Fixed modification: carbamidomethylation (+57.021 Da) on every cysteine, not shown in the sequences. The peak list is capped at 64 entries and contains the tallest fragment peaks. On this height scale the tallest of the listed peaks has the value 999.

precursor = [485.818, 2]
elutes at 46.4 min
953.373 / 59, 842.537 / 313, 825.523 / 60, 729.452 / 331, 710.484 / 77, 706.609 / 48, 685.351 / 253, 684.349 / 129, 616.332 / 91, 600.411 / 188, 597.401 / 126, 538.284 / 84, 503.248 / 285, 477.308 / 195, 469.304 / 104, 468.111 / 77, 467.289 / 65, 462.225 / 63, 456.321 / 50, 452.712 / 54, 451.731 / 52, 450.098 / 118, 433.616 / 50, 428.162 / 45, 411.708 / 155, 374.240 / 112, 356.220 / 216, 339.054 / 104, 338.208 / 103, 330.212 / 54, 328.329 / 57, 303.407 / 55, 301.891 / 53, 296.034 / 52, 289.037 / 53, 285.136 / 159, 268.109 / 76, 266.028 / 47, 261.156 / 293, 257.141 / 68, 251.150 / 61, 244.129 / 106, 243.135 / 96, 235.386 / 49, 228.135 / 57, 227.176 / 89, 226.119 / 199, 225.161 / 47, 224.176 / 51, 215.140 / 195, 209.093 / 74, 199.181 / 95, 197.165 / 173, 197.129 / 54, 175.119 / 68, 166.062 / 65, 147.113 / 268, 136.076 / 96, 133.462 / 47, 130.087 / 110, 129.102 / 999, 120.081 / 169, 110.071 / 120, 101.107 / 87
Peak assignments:
y1: 147.113
y2: 261.156
y3: 374.240
y5: 600.411
y6: 729.452
y7: 842.537
b5: 597.401
b6: 710.484
y1-18: 129.102
y1-17: 130.087
y2-17: 244.129
b2-18: 224.176
b2-17: 225.161
b4-17: 467.289
a1: 101.107
p-17^2+: 477.308
internal-LEI-18: 338.208
internal-LEI: 356.220
internal-LEIL: 469.304
Sequences that fit:
1) KLEILLNK - high
Modified residues: none
Elemental formula: C45H83N11O12
Matched intensity: 48%
Bond coverage: 6 of 7
Protein: TOG domain-containing protein (PBANKA_1337500, A0A509AS96)
Precursor neutral mass: 969.621 Da

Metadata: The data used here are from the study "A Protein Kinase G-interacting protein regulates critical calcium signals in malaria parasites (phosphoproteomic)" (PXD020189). Source organism: Plasmodium berghei ANKA. The study examines how the cGMP-dependent protein kinase PKG controls calcium signals in malaria parasites through its partner protein ICM1. Phosphoproteomic analysis in Plasmodium berghei gametocytes maps a densely phosphorylated ICM1 region whose phosphorylation depends on PKG activity. Recorded for this sample: strain: ANKA. Protease used: trypsin. The measurements were made on Orbitrap Fusion Lumos.